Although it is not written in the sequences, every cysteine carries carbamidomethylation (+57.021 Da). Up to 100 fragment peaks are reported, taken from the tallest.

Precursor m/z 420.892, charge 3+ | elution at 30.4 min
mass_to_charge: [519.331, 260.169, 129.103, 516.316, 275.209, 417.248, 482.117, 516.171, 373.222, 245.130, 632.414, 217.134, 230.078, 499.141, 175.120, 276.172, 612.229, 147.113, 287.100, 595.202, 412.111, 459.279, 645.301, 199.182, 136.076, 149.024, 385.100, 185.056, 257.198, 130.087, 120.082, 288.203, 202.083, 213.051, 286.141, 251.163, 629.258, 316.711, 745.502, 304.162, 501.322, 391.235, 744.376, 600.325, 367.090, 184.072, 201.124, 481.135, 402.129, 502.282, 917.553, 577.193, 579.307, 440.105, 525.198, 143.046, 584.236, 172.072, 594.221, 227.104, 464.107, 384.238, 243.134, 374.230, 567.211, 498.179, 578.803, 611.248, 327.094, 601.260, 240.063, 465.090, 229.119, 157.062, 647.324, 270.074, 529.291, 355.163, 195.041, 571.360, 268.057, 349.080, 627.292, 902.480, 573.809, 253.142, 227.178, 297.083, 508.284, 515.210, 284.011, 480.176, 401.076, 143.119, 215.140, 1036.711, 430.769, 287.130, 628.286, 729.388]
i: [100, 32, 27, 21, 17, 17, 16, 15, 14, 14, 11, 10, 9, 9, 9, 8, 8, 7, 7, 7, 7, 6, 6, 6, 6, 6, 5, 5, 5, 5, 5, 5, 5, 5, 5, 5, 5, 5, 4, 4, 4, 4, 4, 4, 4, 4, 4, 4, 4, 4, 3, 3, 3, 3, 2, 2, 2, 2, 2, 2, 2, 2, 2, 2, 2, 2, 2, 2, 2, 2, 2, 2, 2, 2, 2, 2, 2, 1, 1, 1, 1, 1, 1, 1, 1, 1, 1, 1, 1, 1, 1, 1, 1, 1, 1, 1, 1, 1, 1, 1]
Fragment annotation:
519.331	y4
260.169	y4(2+)
129.103	y1-H2O
275.209	y2
516.171	b5
373.222	int. PFK
245.130	int. PF
632.414	y5
217.134	int. PF-CO
230.078	b2
499.141	b5-NH3
276.172	int. FK
612.229	b6-NH3
147.113	y1
287.100	int. DNG
459.279	y8(2+)
199.182	int. LL-CO
257.198	y2-H2O
130.087	y1-NH3
120.082	F immonium
202.083	a2
213.051	b2-NH3
286.141	int. GDL
629.258	b6
316.711	y5(2+)
745.502	y6
501.322	y4-H2O
201.124	int. DL-CO
402.129	int. DNGD
917.553	y8
172.072	int. NG
611.248	b6-H2O
327.094	b3-NH3
601.260	a6
229.119	int. DL
573.809	y10(2+)
227.178	int. LL
430.769	y7(2+)
Leading candidate: NDNGDLLPFKK, 99%
Modified residues: none | Calculated mass: 1259.6510 Da | Intensity explained: 63% | Bond coverage: 9 of 10

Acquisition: Organism of origin: Homo sapiens. Protease used: trypsin. The fragmentation method was HCD.